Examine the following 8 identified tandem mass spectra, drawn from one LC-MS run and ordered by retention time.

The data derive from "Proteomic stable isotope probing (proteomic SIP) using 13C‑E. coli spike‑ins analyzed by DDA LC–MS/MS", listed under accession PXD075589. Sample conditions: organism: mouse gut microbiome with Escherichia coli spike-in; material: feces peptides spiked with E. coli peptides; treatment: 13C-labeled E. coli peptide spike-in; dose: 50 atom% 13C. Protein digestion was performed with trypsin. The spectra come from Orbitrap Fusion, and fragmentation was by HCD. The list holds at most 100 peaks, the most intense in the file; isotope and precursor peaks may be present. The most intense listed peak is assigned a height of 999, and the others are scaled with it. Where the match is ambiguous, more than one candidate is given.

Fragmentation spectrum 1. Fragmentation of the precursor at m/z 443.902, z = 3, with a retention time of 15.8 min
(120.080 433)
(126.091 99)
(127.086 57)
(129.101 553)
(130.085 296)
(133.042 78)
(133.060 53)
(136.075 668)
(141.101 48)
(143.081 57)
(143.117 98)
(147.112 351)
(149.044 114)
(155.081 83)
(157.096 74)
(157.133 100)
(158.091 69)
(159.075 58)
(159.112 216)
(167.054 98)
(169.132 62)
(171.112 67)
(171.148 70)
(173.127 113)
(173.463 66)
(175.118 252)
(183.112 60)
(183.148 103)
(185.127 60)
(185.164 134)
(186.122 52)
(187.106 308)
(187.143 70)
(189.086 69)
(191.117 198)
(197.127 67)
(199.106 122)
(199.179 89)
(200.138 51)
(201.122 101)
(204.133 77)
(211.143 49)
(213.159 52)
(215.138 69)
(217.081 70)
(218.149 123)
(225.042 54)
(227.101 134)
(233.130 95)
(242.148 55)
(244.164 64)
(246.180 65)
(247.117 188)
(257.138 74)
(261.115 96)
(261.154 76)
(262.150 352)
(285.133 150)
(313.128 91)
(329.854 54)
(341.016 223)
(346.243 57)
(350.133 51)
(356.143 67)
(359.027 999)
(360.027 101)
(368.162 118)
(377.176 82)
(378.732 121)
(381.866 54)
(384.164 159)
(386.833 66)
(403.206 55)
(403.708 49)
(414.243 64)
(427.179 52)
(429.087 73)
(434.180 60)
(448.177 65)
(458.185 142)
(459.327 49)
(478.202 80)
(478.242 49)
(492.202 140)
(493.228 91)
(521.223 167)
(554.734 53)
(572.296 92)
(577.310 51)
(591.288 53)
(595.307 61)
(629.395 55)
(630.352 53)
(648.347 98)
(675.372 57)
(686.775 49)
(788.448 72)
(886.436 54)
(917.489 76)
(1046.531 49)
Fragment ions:
147.11	y1
218.15	y2
346.24	y3
459.33	y4
788.45	y7
917.49	y8
1046.53	y9
572.30	y10²⁺
381.87	y10³⁺
187.11	b2
129.10	y1-H2O
130.09	y1-NH3
200.14	y2-H2O
201.12	y2-NH3
159.11	a2
Proposed peptides:
1. VSPEEAEELKAK (0.99)
Mods: none | Monoisotopic mass: 1328.6824 Da | Cleavages seen: 8 of 11

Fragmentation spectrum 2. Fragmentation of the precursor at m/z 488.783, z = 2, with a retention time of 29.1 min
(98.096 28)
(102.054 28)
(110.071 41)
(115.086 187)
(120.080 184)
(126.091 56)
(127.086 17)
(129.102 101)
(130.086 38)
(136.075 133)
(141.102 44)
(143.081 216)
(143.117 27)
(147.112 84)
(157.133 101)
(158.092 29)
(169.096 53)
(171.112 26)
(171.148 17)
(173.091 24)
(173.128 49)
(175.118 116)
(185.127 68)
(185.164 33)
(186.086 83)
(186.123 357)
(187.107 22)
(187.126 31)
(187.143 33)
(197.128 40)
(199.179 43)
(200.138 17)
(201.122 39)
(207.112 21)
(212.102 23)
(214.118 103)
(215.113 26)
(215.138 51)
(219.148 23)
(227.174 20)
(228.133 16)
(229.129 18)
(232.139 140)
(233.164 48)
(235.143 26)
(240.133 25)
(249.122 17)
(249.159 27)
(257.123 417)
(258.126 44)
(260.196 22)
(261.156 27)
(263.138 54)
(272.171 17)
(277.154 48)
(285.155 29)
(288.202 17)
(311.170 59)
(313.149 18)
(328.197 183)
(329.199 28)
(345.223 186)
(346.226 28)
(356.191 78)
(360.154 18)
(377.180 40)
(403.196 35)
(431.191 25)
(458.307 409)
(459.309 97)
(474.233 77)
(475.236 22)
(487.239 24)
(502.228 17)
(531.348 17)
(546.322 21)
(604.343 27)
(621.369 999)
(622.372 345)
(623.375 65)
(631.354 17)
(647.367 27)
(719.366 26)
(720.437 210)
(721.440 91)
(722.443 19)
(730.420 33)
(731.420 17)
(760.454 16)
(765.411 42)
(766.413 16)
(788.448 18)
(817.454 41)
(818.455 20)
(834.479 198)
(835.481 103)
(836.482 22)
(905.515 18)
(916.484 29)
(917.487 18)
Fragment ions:
175.12	y1
288.20	y2
345.22	y3
458.31	y4
621.37	y5
228.13	b2
356.19	b3
158.09	y1-NH3
604.34	y5-NH3
502.23	b4-NH3
200.14	a2
328.20	a3
136.08	Imm-Y
329.20	a3 13C
346.23	y3 13C
459.31	y4 13C
622.37	y5 13C
623.38	y5 13C2
Proposed peptides:
1. QVQYLGIR (0.99)
Mods: none | Monoisotopic mass: 975.5502 Da | Cleavages seen: 6 of 7

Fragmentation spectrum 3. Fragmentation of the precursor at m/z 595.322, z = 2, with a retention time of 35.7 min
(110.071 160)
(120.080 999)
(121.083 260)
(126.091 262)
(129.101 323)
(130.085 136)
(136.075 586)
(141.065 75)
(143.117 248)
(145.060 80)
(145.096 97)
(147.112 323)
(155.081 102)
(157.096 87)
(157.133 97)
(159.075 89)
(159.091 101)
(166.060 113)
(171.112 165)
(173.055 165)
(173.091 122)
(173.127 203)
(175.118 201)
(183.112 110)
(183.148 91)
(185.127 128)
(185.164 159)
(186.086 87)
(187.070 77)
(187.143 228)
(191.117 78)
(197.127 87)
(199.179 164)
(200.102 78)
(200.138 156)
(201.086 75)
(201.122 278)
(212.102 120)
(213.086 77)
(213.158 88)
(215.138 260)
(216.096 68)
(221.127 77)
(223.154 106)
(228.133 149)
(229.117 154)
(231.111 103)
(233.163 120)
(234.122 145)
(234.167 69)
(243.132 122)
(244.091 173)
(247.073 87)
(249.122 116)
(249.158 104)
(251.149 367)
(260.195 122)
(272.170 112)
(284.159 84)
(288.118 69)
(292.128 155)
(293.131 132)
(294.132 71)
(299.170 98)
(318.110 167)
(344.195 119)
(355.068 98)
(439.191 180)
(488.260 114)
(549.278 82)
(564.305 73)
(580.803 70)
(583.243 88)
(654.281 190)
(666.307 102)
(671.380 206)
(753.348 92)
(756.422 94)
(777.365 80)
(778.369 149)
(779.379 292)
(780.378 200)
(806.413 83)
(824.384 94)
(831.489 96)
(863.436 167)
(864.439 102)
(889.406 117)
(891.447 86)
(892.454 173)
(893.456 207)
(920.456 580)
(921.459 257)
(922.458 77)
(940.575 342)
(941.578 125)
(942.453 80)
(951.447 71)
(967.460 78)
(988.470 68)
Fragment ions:
175.12	y1
549.28	y4
806.41	y7
863.44	y8
920.46	y9
157.10	b2
129.10	a2
864.44	y8 13C
921.46	y9 13C
922.46	y9 13C2
Proposed peptides:
1. VGIGGGSIC[Carbamidomethyl]ITR (0.90)
Mods: carbamidomethylation on C9 | Monoisotopic mass: 1188.6285 Da | Cleavages seen: 6 of 11

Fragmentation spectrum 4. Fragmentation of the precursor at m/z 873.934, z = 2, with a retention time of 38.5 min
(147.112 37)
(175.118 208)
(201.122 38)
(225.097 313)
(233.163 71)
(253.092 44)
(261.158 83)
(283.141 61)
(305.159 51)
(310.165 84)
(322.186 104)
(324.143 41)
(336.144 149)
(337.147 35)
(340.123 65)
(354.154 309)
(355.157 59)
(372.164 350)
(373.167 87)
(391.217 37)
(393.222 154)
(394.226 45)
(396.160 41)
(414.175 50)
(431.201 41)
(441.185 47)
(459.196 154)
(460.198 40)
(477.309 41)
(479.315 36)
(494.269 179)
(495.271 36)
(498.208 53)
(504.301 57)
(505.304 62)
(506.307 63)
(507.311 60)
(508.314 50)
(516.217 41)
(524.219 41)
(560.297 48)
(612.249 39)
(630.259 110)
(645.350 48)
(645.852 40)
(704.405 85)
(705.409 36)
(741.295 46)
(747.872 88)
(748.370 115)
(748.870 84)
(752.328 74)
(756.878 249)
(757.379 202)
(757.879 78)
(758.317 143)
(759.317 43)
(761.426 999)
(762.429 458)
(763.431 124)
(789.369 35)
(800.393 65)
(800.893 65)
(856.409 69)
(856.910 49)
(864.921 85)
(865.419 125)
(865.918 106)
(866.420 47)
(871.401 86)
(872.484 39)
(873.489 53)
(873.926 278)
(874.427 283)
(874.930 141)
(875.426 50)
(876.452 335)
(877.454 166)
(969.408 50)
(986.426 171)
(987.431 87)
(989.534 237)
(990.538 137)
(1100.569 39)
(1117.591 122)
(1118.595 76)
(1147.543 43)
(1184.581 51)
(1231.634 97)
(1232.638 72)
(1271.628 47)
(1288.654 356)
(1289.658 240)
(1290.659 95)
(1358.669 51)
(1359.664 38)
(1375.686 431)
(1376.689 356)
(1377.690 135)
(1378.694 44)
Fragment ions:
175.12	y1
322.19	y2
393.22	y3
494.27	y4
704.41	y6
761.43	y7
876.45	y8
989.53	y9
1117.59	y10
1231.63	y11
1288.65	y12
1375.69	y13
756.88	y14²⁺
800.39	y15²⁺
372.16	b3
459.20	b4
516.22	b5
630.26	b6
758.32	b7
871.40	b8
986.43	b9
305.16	y2-NH3
1100.57	y10-NH3
1271.63	y12-NH3
1358.67	y13-NH3
747.87	y14-H2O²⁺
748.37	y14-NH3²⁺
354.15	b3-H2O
441.19	b4-H2O
498.21	b5-H2O
612.25	b6-H2O
741.30	b7-NH3
969.41	b9-NH3
431.20	a4
864.92	parent-H2O²⁺
865.42	parent-NH3²⁺
873.93	parent²⁺
225.10	internal-SH
396.16	internal-HSGN
355.16	b3-H2O 13C
373.17	b3 13C
394.23	y3 13C
460.20	b4 13C
495.27	y4 13C
705.41	y6 13C
748.87	y14-NH3²⁺ 13C
757.38	y14²⁺ 13C
757.88	y14²⁺ 13C2
759.32	b7 13C
762.43	y7 13C
763.43	y7 13C2
800.89	y15²⁺ 13C
865.92	parent-NH3²⁺ 13C
866.42	parent-NH3²⁺ 13C2
874.43	parent²⁺ 13C
874.93	parent²⁺ 13C2
875.43	parent²⁺ 13C3
877.45	y8 13C
987.43	b9 13C
990.54	y9 13C
1118.60	y10 13C
1232.64	y11 13C
1289.66	y12 13C
1290.66	y12 13C2
1359.66	y13-NH3 13C
1376.69	y13 13C
1377.69	y13 13C2
1378.69	y13 13C3
Proposed peptides:
1. FSHSGNQLDGPITAFR (0.99)
Mods: none | Monoisotopic mass: 1745.8485 Da | Cleavages seen: 14 of 15

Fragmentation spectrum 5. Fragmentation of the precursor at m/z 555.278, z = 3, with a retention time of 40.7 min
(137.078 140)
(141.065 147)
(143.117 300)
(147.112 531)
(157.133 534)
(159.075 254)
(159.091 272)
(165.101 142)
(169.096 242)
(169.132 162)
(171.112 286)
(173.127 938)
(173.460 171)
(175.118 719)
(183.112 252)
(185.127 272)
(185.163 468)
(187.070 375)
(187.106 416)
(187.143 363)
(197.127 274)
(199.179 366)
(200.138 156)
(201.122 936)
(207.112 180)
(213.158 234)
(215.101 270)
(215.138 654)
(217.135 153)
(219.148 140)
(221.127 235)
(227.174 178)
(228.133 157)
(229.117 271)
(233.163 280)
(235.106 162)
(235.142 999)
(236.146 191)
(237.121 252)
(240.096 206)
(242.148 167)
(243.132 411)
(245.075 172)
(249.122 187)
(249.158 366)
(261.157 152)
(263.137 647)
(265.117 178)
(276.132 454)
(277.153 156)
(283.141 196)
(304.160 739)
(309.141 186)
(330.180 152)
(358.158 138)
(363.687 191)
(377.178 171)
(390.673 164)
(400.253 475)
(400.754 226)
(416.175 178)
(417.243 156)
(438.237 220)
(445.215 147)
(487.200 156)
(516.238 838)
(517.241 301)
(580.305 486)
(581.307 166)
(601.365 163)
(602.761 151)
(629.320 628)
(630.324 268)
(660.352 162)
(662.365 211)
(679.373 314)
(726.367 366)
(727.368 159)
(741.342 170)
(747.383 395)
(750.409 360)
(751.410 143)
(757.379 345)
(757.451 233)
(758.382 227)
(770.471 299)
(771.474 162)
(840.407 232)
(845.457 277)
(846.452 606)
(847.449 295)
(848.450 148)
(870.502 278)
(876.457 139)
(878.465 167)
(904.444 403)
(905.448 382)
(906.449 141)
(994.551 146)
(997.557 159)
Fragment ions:
147.11	y1
417.24	y4
580.31	y5
679.37	y6
750.41	y7
878.47	y8
243.13	b2
358.16	b3
487.20	b4
215.14	a2
581.31	y5 13C
751.41	y7 13C
Proposed peptides:
1. IEDELGEQAVYNGVK (0.90)
Mods: none | Monoisotopic mass: 1662.8101 Da | Cleavages seen: 9 of 14

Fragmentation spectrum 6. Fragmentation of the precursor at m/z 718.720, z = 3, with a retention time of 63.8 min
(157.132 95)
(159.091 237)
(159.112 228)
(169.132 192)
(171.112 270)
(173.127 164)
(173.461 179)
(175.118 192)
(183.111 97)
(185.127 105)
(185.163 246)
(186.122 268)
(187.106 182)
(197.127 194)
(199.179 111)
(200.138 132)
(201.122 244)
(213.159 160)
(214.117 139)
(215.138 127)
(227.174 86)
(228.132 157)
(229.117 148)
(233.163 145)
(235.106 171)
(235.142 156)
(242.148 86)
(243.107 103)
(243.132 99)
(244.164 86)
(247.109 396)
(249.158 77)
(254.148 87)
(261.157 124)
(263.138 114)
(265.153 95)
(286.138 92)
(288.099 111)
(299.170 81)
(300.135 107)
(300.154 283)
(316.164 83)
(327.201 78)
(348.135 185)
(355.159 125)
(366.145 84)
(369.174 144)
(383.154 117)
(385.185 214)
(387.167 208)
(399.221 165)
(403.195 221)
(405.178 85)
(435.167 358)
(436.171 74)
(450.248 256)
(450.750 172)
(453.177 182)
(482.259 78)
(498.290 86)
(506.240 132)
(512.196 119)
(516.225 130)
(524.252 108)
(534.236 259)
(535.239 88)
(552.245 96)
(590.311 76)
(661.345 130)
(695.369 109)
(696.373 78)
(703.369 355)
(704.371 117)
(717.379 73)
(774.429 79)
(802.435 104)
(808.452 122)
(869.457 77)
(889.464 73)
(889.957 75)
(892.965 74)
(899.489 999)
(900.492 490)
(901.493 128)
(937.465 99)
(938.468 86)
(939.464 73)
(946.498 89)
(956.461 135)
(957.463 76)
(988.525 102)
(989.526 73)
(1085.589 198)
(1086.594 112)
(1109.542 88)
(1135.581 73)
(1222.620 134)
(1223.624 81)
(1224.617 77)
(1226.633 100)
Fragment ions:
175.12	y1
703.37	y7
802.44	y8
899.49	y9
450.25	y9²⁺
1085.59	y11
171.11	b2
300.15	b3
399.22	b4
498.29	b5
956.46	b10
869.46	y18-H2O²⁺
243.11	internal-GNA
254.15	internal-PVG
286.14	internal-VGE
299.17	internal-NAI
450.75	y9²⁺ 13C
704.37	y7 13C
900.49	y9 13C
901.49	y9 13C2
957.46	b10 13C
1086.59	y11 13C
Proposed peptides:
1. GLEVVDTGNAISVPVGEATLGR (0.99)
Mods: none | Monoisotopic mass: 2153.1328 Da | Cleavages seen: 10 of 21

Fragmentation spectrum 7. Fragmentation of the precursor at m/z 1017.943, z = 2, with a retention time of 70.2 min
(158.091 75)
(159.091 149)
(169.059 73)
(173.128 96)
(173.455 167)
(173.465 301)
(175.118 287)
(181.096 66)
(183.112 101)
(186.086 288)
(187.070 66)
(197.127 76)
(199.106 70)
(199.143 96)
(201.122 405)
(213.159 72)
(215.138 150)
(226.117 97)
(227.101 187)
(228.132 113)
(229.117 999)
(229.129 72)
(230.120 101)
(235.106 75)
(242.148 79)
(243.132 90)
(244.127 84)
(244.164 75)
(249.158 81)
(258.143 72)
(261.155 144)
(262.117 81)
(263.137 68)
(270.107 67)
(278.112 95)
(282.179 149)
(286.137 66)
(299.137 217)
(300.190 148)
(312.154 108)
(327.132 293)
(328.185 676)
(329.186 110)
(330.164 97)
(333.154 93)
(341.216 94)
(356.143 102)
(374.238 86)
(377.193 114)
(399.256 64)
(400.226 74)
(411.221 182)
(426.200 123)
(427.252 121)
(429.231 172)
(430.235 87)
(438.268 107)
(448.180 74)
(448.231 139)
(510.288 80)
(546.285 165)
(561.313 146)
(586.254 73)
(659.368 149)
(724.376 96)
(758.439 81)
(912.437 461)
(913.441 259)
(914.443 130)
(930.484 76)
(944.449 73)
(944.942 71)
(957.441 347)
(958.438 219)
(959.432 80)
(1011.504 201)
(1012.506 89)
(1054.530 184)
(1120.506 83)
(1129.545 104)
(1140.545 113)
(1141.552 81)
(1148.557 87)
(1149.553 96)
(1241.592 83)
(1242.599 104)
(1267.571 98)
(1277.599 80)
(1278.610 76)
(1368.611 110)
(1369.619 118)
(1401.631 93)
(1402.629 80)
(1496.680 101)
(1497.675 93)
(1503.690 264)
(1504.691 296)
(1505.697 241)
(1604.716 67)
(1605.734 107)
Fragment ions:
175.12	y1
377.19	y3
448.23	y4
561.31	y5
724.38	y6
912.44	y8
1011.50	y9
1140.55	y10
158.09	y1-NH3
229.13	y2-NH3
913.44	y8 13C
914.44	y8 13C2
1012.51	y9 13C
1141.55	y10 13C
Proposed peptides:
1. DNFTGEC[Carbamidomethyl]AEVGMYLAMAR (0.90)
Mods: carbamidomethylation on C7 | Monoisotopic mass: 2033.8645 Da | Cleavages seen: 8 of 17

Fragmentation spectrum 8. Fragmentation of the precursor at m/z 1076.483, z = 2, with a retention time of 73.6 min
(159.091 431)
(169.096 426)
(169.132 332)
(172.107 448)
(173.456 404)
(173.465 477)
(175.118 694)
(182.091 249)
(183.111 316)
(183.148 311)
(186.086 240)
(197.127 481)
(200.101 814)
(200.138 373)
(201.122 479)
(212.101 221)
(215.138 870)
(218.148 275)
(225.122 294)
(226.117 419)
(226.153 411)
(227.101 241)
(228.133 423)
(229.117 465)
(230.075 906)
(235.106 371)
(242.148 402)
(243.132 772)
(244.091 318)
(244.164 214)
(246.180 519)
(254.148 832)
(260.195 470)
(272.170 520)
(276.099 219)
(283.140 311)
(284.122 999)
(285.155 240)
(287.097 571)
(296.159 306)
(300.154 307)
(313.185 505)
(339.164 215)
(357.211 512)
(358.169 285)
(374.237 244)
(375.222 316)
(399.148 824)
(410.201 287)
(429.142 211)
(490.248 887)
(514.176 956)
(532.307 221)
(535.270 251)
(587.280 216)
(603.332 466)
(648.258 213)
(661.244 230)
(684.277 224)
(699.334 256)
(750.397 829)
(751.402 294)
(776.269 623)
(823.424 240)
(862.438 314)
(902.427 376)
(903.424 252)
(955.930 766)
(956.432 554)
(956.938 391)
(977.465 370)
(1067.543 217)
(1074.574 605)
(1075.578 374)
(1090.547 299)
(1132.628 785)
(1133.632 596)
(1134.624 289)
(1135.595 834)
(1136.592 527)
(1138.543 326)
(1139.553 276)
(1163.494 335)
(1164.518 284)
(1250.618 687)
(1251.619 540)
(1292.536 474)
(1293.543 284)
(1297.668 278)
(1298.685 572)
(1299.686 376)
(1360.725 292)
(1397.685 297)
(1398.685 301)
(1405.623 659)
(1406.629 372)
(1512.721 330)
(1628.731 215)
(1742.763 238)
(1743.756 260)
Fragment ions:
535.27	y5
902.43	y8
1163.49	y10
1292.54	y11
1405.62	y12
230.08	b2
287.10	b3
648.26	b6
903.42	y8 13C
1293.54	y11 13C
1406.63	y12 13C
Proposed peptides:
1. NDGVDFVLEC[Carbamidomethyl]TGFYTSAEK (0.90)
Mods: carbamidomethylation on C10 | Monoisotopic mass: 2150.9467 Da | Cleavages seen: 8 of 18